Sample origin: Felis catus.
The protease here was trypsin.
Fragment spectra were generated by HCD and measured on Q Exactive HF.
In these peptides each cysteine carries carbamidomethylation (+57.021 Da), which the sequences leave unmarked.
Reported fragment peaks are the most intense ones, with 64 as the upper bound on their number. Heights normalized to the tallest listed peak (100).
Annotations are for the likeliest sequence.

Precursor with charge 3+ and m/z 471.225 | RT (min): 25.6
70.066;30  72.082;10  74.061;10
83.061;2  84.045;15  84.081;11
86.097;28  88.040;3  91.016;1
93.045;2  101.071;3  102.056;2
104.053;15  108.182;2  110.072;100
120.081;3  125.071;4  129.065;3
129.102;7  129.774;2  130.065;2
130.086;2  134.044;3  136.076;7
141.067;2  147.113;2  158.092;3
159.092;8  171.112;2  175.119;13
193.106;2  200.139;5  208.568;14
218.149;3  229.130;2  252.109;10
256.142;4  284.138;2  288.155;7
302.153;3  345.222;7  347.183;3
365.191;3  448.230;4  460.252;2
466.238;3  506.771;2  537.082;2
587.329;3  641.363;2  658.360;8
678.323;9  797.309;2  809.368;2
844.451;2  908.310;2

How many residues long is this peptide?
12 residues long.

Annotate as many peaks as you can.
175.119 [y1 +R], 345.222 [y3 +VA], 460.252 [y4 +D], 678.323 [y6 +SM], 809.368 [y7 +M], 252.109 [b2 +HN], 365.191 [b3 +I], 466.238 [b4 +T], 302.153 [b5++ +H], 158.092 [y1-NH3], 229.130 [y2-NH3], 347.183 [b3-H2O], 448.230 [b4-H2O], 171.112 [internal-VA], 72.082 [immonium V], 74.061 [immonium T], 86.097 [immonium L/I], 88.040 [immonium D], 104.053 [immonium M], 110.072 [immonium H]

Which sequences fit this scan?
* HNITHMSMDVAR (99%)

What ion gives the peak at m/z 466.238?
Ion: b4. m/z: 466.238. Corresponds to the first 4 residues (HNIT), charge 1+.

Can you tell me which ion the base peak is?
For m/z 110.072, the assignment is immonium H: the immonium ion of histidine.

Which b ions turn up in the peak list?
b2, b3, b4 and b5.

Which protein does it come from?
FYVE-type domain-containing protein (WDFY1, A0ABI7ZIZ5), residues 367 to 378.